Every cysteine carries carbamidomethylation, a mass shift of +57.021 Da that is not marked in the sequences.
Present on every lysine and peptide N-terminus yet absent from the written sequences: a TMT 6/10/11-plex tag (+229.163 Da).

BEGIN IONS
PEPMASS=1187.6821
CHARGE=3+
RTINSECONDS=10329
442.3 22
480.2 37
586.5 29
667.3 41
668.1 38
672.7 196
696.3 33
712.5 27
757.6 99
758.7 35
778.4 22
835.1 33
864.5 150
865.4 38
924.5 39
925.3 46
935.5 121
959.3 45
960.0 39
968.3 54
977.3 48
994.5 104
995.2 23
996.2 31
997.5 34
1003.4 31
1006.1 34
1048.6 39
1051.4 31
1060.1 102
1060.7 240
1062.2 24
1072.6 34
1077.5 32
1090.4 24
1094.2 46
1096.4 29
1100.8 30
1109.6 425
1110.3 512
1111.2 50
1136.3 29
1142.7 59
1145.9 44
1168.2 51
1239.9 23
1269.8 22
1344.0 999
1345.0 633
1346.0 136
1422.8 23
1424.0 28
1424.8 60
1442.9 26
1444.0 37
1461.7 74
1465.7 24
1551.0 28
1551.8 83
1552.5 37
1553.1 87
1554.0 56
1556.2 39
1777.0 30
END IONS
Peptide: VILAMPQCPLAQPAGASALVPPTIAPPSVVPLR (prob. 0.90)
Modifications: only the fixed ones
Theoretical neutral mass: 3560.0189 Da
Mass error: +1.6 ppm
Share of listed intensity explained: 59%
Observed mass: 3560.024 Da
Peak labels:
442.3  b2
672.7  y13²⁺
757.6  b5
758.7  b5 isotope
864.5  y8
865.4  y8 isotope
924.5  b16²⁺
935.5  y9
968.3  b17²⁺
994.5  b18-H2O²⁺
1048.6  y10
1060.1  b19²⁺
1109.6  b20²⁺
1142.7  b8
1344.0  y13
1345.0  y13 isotope
1424.0  b11
1424.8  y14-H2O
1442.9  y14
1551.8  b12
1777.0  b15

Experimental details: The sample was prepared from Paratrimastix pyriformis. Experimental condition: material: cells; tmt channels: differential centrifugation subcellular fractions (LOPIT). Digestion enzyme: trypsin. MS instrument: Orbitrap Fusion | fragmentation: CID. Fragments were measured at unit resolution, so match them within 0.5 m/z.